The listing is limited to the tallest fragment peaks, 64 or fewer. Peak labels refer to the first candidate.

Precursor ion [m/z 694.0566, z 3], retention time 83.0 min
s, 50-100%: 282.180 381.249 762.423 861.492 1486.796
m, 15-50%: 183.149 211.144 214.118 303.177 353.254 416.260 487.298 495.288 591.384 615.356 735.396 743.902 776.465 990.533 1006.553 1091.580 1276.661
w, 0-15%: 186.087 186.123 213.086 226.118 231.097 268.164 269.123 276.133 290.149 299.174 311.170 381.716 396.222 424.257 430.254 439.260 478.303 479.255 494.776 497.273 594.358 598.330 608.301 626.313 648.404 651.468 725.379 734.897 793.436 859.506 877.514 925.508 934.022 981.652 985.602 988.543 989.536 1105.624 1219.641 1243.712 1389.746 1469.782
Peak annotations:
y(2) 303.18
y(3) 416.26
y(4) 487.30
y(5) 615.36
y(6) 762.42
y(6)++ 381.72
y(7) 861.49
y(8) 990.53
y(9) 1091.58
y(10) 1219.64
y(11) 1276.66
y(12) 1389.75
y(13) 1486.80
y(13)++ 743.90
y(14)++ 793.44
y(17)++ 934.02
b(2) 214.12
b(3) 311.17
b(4) 424.26
b(5) 495.29
b(6) 594.36
y(5)-NH3 598.33
y(13)-NH3 1469.78
y(13)-H2O++ 734.90
y(13)-NH3++ 735.40
y(17)-NH3++ 925.51
a(2) 186.12
internal PL-CO 183.15
internal GQ 186.09
internal PL 211.14
internal TE-H2O 213.09
internal TE 231.10
internal AVP 268.16
internal FQ 276.13
internal PLA 282.18
internal VPLA 381.25
internal PLGQ 396.22
internal PLAVP 478.30
internal PLGQT 497.27
internal PLAVPL 591.38
internal PLGQTE 626.31
Leading candidate: (carb)-AVPLAVPLGQTEVFQALQR
ID confidence: very high
PTMs: carbamylation on the N-terminus; Molecular formula: C94H154N26O27; Calculated mass: 2079.1477 Da; Precursor mass error: +0.1 ppm; Cleavages seen: 16 of 18; Source protein: THO complex subunit 6 (THOC6, Q86W42); Location: 4-22; Species: Homo sapiens; Observed mass: 2079.148 Da

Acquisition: Sample origin: Homo sapiens. Sample details: strain: BT-474; material: cultured breast cancer cells; extract: full proteome, hydrophilic strong anion exchange fractionation; fraction: 4. Proteolysis: trypsin. Tandem mass spectra were obtained by HCD.